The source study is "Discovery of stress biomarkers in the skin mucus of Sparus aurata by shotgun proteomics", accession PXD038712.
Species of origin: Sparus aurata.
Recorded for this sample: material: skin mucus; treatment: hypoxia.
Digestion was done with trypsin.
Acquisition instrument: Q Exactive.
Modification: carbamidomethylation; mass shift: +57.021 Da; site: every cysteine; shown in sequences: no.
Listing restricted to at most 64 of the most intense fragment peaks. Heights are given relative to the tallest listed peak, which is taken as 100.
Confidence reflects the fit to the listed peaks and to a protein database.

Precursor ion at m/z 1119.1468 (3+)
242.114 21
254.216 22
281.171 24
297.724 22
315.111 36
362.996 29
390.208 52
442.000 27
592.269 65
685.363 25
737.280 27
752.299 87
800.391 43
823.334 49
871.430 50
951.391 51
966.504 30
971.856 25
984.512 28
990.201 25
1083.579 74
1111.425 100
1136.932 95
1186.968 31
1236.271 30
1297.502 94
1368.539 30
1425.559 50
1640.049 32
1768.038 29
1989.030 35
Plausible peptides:
1) LGESWQVALVPGCSSACQGAWCQACSDSQR [very likely, 90%]
Elemental formula: C137H211N43O48S4
Monoisotopic mass: 3354.4275 Da
Error: -2.6 ppm
Intensity explained: 70%
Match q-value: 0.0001
Species: Sparus aurata
Precursor neutral mass: 3354.419 Da
Stretches of unproven order: L1-V7, P11-Q18, S26-D27, S28-R30
Peaks accounted for: int. PGC (315.111) | y3 (390.208) | y5 (592.269) | y6 (752.299) | b7 (800.391) | y7 (823.334) | b8 (871.430) | y8 (951.391) | b9-H2O (966.504) | b9 (984.512) | b10 (1083.579) | y9 (1111.425) | y20^2 (1136.932) | y10 (1297.502) | y11 (1368.539) | y12 (1425.559)